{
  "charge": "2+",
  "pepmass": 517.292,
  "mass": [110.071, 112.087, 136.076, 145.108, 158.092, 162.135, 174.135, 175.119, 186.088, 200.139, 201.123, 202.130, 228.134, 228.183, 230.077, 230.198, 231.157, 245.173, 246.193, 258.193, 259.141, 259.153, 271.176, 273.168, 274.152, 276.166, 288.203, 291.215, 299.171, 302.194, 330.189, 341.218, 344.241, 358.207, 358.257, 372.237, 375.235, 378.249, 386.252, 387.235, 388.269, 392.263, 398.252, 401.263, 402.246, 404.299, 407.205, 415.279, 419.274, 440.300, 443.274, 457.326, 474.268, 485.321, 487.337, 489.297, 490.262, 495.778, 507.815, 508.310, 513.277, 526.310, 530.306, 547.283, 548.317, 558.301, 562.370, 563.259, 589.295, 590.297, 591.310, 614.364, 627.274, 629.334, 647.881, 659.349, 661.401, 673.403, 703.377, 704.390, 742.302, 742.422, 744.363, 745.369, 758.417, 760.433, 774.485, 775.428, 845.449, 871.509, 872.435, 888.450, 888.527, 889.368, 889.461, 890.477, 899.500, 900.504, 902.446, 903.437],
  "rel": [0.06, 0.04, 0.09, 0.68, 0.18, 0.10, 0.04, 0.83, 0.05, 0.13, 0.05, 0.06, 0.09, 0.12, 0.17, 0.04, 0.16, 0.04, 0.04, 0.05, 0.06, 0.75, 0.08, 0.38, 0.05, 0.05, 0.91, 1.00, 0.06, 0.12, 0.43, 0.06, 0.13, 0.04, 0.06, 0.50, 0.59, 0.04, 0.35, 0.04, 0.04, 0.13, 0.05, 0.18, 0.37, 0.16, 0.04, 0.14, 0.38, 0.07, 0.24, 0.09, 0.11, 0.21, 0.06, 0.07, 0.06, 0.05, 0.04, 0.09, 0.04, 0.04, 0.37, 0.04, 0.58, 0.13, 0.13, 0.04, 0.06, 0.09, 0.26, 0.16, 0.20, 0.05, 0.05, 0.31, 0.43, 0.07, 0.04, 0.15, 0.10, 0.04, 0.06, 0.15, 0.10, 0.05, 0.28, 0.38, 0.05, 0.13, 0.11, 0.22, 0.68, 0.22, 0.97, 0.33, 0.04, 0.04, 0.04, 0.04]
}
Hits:
* [+144.1021]-NAITDVTR (99%)
PTMs: an iTRAQ 4-plex tag on the N-terminus | Chemical formula: C40[13C]3H76N13[15N]O15 | Theoretical neutral mass: 1032.5686 Da | Explained intensity: 30% | Backbone bonds with an ion: 7 of 7 | Protein match: Exportin-7 (Xpo7, Q9EPK7) | Residues: 132-139 | Species: Mus musculus | Neutral mass: 1032.569 Da
What each peak is: 175.119 y1 | 276.166 y2 | 375.235 y3 | 490.262 y4 | 591.310 y5 | 704.390 y6 | 775.428 y7 | 259.153 b1 | 330.189 b2 | 443.274 b3 | 659.349 b5 | 758.417 b6 | 158.092 y1-NH3 | 259.141 y2-NH3 | 358.207 y3-NH3 | 526.310 b4-H2O | 231.157 a1 | 302.194 a2 | 415.279 a3 | 112.087 imm. R-NH3 | 145.108 whole tag

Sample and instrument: Taxonomy: Mus musculus. Experimental condition: material: sperm; itraq mix: Cmtm4 knockout and wild type. The digesting enzyme was trypsin. Instrument | Q Exactive.